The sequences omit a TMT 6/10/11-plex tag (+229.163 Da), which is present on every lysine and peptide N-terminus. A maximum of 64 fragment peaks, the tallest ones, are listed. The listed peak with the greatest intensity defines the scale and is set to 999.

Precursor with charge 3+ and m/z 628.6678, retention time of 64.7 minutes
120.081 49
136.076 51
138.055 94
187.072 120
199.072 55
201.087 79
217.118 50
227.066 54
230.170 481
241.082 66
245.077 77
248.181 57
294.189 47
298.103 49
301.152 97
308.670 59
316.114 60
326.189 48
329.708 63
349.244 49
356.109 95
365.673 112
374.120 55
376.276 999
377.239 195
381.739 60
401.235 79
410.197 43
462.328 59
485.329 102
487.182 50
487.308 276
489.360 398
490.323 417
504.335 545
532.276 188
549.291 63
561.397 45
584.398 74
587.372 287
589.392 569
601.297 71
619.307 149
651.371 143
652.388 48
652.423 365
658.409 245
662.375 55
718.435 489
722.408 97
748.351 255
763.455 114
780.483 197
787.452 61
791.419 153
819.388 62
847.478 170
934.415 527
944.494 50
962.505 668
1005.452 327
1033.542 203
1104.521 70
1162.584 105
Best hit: GNMSEADAVQYIK
Reliability: 99%
Mods: only the fixed ones | Theoretical neutral mass: 1882.9864 Da | Intensity explained: 40% | Cleavages seen: 11 of 12
Peak identities:
immonium Y: 136.076
intact tag: 230.170
internal EAD-18: 298.103
internal EAD: 316.114
y1: 376.276
b2: 401.235
y2: 489.360
b3: 532.276
b4-18: 601.297
b4: 619.307
y3: 652.423
b5: 748.351
y4-17: 763.455
y4: 780.483
b6: 819.388
b7: 934.415
b8: 1005.452
b9: 1104.521
Probable second peptide in the scan: FIVEEDAEAM(ox)QK (3+), giving b2 490.323, y2 504.335, b3 589.392, y3 651.371, b4 718.435, y4 722.408, b5 847.478, b6 962.505, b7 1033.542, b8 1162.584

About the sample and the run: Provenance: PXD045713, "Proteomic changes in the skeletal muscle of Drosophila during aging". Origin (species): Drosophila melanogaster. Experimental condition: run type: fraction series; strain: w1118; material: thorax (skeletal muscle), male; mixed conditions: age 1 week and 8 weeks; fraction: 13. The protease used was trypsin. The mass spectrometer used was Orbitrap Fusion, with HCD as the fragmentation method.